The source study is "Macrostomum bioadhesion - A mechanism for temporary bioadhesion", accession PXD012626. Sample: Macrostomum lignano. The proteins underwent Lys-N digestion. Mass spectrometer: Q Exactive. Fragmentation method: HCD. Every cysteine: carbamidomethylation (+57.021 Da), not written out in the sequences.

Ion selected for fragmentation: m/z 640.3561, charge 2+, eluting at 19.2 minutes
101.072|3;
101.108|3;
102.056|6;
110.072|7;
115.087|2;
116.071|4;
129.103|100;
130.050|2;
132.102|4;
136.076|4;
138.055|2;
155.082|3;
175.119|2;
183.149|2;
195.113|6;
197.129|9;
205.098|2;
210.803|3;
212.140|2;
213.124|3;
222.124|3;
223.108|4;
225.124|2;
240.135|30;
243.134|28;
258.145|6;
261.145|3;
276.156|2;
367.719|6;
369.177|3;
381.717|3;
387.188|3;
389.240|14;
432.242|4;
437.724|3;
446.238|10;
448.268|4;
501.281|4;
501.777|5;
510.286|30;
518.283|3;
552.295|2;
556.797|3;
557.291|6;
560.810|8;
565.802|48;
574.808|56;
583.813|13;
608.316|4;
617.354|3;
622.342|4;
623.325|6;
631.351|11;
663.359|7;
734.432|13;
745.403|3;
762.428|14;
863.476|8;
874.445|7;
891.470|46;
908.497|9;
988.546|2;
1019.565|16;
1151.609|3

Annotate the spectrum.
132.102: y1 +L | 261.145: y2 +E | 389.240: y3 +K | 518.283: y4 +E | 617.354: y5 +V | 988.546: y8 +RSQ | 1151.609: y9 +Y | 448.268: b3 +KYR | 663.359: b5 +SQ | 762.428: b6 +V | 381.717: b6++ | 891.470: b7 +E | 446.238: b7++ | 1019.565: b8 +K | 510.286: b8++ | 574.808: b9++ +E | 243.134: y2-H2O | 874.445: b7-NH3 | 437.724: b7-NH3++ | 501.281: b8-H2O++ | 501.777: b8-NH3++ | 565.802: b9-H2O++ | 101.108: a1 | 734.432: a6 | 863.476: a7 | 631.351: prec-H2O++ | 240.135: internal EK-H2O | 258.145: internal EK | 369.177: internal EKE-H2O | 387.188: internal EKE | 101.072: imm Q | 102.056: imm E | 136.076: imm Y

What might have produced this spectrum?
KYRSQVEKEL (99%)

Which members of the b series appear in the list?
b3, b5, b6, b7, b8 and b9.

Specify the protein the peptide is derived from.
Uncharacterized protein (BOX15_Mlig021321g1, A0A267E929), residues 86 to 95 (shared; other genes: 2).